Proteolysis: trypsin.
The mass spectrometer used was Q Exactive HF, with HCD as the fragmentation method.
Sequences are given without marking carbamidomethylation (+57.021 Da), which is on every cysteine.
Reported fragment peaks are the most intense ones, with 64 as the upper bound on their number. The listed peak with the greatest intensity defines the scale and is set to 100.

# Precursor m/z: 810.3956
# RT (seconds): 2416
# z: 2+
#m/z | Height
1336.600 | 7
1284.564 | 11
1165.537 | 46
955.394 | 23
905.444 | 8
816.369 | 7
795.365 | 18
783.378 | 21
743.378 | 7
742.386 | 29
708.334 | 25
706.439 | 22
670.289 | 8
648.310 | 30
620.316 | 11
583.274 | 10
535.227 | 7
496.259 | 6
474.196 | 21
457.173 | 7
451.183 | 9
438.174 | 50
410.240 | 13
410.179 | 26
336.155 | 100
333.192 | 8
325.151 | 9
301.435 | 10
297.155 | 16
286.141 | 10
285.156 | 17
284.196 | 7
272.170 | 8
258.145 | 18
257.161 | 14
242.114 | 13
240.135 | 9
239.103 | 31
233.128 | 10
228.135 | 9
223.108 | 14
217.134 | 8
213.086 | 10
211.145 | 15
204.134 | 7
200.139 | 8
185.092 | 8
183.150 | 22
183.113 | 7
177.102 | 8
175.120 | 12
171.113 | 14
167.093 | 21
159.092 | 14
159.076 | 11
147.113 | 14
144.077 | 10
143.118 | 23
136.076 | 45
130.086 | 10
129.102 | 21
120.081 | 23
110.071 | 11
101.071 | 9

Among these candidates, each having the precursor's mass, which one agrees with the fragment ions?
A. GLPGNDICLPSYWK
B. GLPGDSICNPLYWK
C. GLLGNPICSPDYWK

The answer is C.

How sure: high
Labelled peaks: y1-H2O (129.102); y1-NH3 (130.086); imm(Y) (136.076); a2 (143.118); y1 (147.113); imm(W) (159.092); b2 (171.113); b3 (284.196); LGN internal (285.156); y2 (333.192); y3 (496.259); y9²⁺ (583.274); PICSPD internal (670.289); y5 (708.334); y6 (795.365); y7 (955.394); y9 (1165.537); y11 (1336.600)